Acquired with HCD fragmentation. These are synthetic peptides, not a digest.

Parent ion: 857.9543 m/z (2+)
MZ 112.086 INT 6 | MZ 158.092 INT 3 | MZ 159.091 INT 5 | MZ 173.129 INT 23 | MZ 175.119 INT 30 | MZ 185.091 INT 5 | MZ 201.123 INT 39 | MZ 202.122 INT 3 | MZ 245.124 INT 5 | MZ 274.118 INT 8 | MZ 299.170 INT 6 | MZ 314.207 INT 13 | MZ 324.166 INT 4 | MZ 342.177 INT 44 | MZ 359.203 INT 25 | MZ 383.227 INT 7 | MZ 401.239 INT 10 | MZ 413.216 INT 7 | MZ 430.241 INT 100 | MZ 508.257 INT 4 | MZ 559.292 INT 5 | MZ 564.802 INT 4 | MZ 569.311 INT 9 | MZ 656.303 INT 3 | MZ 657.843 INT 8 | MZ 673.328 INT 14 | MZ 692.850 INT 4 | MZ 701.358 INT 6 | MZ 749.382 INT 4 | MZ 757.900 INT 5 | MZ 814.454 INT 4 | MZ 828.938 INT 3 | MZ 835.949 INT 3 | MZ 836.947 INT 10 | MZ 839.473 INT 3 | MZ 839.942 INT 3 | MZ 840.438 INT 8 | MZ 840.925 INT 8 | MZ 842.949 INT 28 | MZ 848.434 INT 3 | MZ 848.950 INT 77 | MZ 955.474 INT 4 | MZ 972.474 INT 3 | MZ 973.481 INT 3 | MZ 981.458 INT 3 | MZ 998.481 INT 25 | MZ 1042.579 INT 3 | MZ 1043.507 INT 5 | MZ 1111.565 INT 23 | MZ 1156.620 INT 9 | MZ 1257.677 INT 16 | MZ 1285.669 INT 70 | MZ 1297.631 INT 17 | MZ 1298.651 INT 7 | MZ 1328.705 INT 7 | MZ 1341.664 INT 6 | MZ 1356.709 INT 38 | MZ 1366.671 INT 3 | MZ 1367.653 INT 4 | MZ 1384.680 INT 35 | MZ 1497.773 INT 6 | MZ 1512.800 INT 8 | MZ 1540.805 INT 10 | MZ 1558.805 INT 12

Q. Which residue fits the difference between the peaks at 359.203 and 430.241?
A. Observed 71.038, residue mass 71.037, matched to alanine (A).

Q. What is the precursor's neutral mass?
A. Neutral mass = 2 × (m/z − 1.00728) = 1713.894 Da.

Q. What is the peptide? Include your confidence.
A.
  SLISWLRWNEAPSR	0.99

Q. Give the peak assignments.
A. 112.09: imm. R-17, 158.09: y1-17, 159.09: imm. W, 173.13: a2, 175.12: y1, 185.09: int. PS, 201.12: b2, 245.12: y2-17, 274.12: int. SW, 314.21: b3, 342.18: y3-17, 359.20: y3, 383.23: b4-18, 401.24: b4, 413.22: y4-17, 430.24: y4, 508.26: y8^2, 559.29: y5, 564.80: y9^2, 569.31: b5-18, 656.30: y6-17, 657.84: y10^2, 673.33: y6, 692.85: y11-17^2, 701.36: y11^2, 749.38: y12-17^2, 757.90: y12^2, 839.47: b7-17, 848.95: precursor-18^2, 998.48: y8-17, 1042.58: b8, 1111.57: y9-17, 1156.62: b9, 1257.68: a10, 1285.67: b10, 1297.63: y10-17, 1328.71: a11, 1356.71: b11, 1384.68: y11-17, 1497.77: y12-17, 1512.80: a13, 1540.81: b13